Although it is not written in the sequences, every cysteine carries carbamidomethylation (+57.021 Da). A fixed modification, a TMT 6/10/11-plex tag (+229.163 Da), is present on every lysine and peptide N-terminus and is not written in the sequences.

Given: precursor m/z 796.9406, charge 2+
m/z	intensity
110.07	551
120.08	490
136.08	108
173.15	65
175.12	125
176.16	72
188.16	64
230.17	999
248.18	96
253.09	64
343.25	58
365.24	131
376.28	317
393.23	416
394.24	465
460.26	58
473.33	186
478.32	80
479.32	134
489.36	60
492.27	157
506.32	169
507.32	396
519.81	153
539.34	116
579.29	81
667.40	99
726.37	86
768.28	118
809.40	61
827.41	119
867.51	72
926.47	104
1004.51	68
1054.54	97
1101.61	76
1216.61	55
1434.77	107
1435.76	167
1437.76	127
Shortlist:
* FDSFTVQYK | 99%
Modified residues: only the fixed ones
Formula: C70[13C]8H115N13[15N]2O20
Calculated monoisotopic mass: 1591.8652 Da
Cleavages seen: 7 of 8
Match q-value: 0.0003
Precursor neutral mass: 1591.867 Da
Order not shown by the fragments: F1-D2
Annotation:
ion	m/z
y1	376.28
y2	539.34
y3	667.40
y5	867.51
y7	1101.61
b2	492.27
b3	579.29
b4	726.37
b5	827.41
b7	1054.54
b5-H2O	809.40
immonium F	120.08
immonium Y	136.08
intact tag	230.17

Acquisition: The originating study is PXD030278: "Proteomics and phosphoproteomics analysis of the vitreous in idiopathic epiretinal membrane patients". The sample was prepared from Homo sapiens. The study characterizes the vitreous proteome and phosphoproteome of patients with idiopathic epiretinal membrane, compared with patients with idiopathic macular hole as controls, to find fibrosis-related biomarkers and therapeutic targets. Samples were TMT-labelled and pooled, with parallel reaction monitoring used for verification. Recorded for this sample: material: vitreous humor. The peptides result from digestion with trypsin. The mass spectrometer used was Orbitrap Exploris 480, with HCD as the fragmentation method.